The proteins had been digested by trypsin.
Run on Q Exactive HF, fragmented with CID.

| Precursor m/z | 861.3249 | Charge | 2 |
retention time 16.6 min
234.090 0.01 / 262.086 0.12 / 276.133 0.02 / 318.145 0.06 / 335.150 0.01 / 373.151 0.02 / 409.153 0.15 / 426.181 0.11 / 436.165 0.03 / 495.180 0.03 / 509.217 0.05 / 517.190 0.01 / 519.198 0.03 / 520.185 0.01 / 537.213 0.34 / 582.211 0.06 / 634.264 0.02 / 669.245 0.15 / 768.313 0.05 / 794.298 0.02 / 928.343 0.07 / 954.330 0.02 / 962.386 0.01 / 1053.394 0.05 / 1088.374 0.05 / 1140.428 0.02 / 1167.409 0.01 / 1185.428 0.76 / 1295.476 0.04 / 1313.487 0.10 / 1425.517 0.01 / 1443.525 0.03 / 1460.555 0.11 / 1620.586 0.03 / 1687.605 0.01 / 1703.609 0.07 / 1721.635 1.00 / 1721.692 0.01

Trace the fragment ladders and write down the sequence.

The precursor appears at m/z 861.3249 with charge 2+; its neutral mass is 1720.635 Da.

From the C-terminus, the y series, with water plus one proton (19.018) as its origin:
y2 335.150: +316.132 = a gap consistent with C(+57.02) + R
y3 495.180: +160.030 = C(+57.02)
y4 582.211: +87.031 = S
y5 669.245: +87.034 = S
y6 768.313: +99.068 = V
y7 928.343: +160.030 = C(+57.02)
y8 1088.374: +160.031 = C(+57.02)
y9 1185.428: +97.054 = P
y10 1313.487: +128.059 = Q
y11 1460.555: +147.068 = F
y12 1620.586: +160.031 = C(+57.02)
MH+ - last y ion: 101.06 = T

Starting from a proton (1.007), the b series reads from the N-terminus:
b2 262.086: +261.079 = a gap consistent with C(+57.02) + T, or M(+15.99) + N
b3 409.153: +147.067 = F
b4 537.213: +128.060 = Q
b5 634.264: +97.051 = P
b6 794.298: +160.034 = C(+57.02)
b7 954.330: +160.032 = C(+57.02)
b8 1053.394: +99.064 = V
b9 1140.428: +87.034 = S

Sequence with mass gaps: TC[Carbamidomethyl]FQPC[Carbamidomethyl]C[Carbamidomethyl]VSSC[Carbamidomethyl]<316.132>.

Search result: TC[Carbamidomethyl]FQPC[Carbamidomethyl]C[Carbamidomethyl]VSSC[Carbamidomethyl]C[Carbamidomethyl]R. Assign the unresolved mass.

C[Carbamidomethyl]R accounts for the 316.132 gap (calc. 316.132).
Its calculated mass is 1720.625 Da, and the precursor gives 1720.635.

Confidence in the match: 99%
Peak assignments:
ion	m/z
parent	1721.64
y9	1185.43
b4	537.21
b3	409.15
y5	669.25
b2	262.09
y11	1460.56
y10	1313.49
y7	928.34
y4	582.21
a4	509.22
y6	768.31
y8	1088.37
b8	1053.39
y10-H2O	1295.48
int C[Carbamidomethyl]FQ	436.17
y12	1620.59
y3	495.18
y11-NH3	1443.53
b4-H2O	519.20
b6	794.30
int FQ	276.13
b9	1140.43
b5	634.26
b7	954.33
y2	335.15
int PC[Carbamidomethyl]C[Carbamidomethyl]V	517.19
y9-H2O	1167.41
b4-NH3	520.19
a2	234.09